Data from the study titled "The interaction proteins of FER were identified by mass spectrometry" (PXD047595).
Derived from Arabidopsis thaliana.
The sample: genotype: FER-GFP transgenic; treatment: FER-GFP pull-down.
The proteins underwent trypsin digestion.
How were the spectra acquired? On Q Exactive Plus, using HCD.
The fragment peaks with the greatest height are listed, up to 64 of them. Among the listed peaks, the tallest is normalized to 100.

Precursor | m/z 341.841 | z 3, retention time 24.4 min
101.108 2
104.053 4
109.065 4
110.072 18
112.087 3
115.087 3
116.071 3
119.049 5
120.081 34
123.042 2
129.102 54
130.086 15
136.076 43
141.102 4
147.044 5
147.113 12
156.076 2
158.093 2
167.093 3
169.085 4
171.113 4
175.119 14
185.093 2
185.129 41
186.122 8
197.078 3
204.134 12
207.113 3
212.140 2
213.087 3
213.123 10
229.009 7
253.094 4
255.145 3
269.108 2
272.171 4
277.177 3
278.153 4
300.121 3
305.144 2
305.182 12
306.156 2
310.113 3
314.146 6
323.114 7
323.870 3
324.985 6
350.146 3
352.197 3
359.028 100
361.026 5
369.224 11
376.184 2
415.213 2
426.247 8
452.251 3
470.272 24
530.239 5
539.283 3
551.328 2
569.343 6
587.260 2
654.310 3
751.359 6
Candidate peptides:
1. SGKPDSFTGK, 99%
Calculated mass: 1022.5033 Da | Protein: Oxygen-evolving enhancer protein 1-1, chloroplastic (PSBO1, P23321) | Position in protein: 221-230 | Organism: Arabidopsis thaliana | Specificity: one end was not made by the enzyme | Stretches of unproven order: S1-K3
Fragment annotation:
y1: 147.113
y2: 204.134
y3: 305.182
y4: 452.251
y5: 539.283
y6: 654.310
y7: 751.359
y7^2+: 376.184
y1-H2O: 129.102
y1-NH3: 130.086
y2-H2O: 186.122
b3-H2O: 255.145
b4-H2O: 352.197
immonium K: 101.108
immonium F: 120.081